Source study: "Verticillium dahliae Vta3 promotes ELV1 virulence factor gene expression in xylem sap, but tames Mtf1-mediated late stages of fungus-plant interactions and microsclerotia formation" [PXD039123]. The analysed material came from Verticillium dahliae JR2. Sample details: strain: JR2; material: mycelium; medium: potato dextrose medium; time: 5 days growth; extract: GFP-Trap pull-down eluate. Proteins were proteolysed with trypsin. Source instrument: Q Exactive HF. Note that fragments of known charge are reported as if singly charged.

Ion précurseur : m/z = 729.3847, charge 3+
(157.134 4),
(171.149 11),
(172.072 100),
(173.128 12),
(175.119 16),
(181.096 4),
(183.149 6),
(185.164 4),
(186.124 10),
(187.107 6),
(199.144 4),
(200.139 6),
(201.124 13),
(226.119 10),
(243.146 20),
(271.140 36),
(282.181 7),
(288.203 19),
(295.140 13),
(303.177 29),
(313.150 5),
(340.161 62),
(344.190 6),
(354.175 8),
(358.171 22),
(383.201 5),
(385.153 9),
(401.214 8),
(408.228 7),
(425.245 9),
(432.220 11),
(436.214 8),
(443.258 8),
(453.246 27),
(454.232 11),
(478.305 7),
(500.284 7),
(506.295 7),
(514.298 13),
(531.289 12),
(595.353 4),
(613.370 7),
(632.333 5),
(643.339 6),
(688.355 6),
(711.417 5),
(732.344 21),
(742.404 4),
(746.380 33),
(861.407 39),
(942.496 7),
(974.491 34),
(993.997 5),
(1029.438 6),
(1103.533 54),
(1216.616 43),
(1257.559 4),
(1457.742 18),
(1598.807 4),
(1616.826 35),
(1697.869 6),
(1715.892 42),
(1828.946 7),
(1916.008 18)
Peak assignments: b2 = 172.072 | internal SI-CO = 173.128 | y1 = 175.119 | internal GK = 186.124 | internal VS = 187.107 | internal SI = 201.124 | a3 = 243.146 | b3 = 271.140 | y2 = 303.177 | b4-H2O = 340.161 | internal TGGK = 344.190 | b4 = 358.171 | y3 = 432.220 | b5-H2O = 453.246 | y4 = 531.289 | y5 = 632.333 | y6 = 746.380 | y7 = 861.407 | b19^2 = 942.496 | y8 = 974.491 | y9 = 1103.533 | y10 = 1216.616 | y15-H2O = 1598.807 | y15 = 1616.826 | y16-H2O = 1697.869 | y16 = 1715.892 | y18 = 1916.008
What it could be:
  (+57.02)-GGVSIVGTGGKIEIDNTVEQR, 0.75
Neutral mass: 2185.132 Da